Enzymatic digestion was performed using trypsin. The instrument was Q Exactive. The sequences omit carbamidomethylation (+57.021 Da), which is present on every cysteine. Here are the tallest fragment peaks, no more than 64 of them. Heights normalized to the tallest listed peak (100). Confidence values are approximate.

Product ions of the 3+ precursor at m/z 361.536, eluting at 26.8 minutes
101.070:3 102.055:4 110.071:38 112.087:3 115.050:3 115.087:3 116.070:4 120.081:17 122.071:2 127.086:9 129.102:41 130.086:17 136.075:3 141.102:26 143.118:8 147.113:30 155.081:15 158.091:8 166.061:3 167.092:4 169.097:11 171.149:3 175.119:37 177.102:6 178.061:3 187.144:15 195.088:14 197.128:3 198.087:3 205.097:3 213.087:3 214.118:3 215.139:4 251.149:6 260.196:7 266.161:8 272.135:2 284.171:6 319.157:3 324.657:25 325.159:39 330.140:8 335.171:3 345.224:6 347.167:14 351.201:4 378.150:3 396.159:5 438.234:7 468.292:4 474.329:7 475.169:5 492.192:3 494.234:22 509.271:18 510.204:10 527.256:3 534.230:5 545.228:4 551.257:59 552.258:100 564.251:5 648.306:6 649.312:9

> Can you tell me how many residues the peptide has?
The peptide is 11 residues long.

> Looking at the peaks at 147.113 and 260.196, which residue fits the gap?
Peak-to-peak difference 113.083; matches leucine or isoleucine (L/I), residue mass 113.084.

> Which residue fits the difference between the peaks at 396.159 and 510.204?
Gap of 114.045 observed, consistent with residue mass 114.043 for asparagine (N).

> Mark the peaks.
y1+ +K (147.11), y2+ +I (260.20), y4+ +IT (474.33), b2+ +GH (195.09), b5+ +GGS (396.16), b6+ +N (510.20), y1-H2O+ (129.10), y1-NH3+ (130.09), b5-H2O+ (378.15), b6-H2O+ (492.19), a2+ (167.09), immonium H (110.07)

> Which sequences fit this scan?
GHGGSNVITIK (prob. 0.99)
Apparently also in the isolation window: APGFGDR, charge 2, m/z 360.18; its peaks: b2+ (169.10), y1+ (175.12), y3+ (347.17), y4+ (494.23), y5+ (551.26), y6+ (648.31)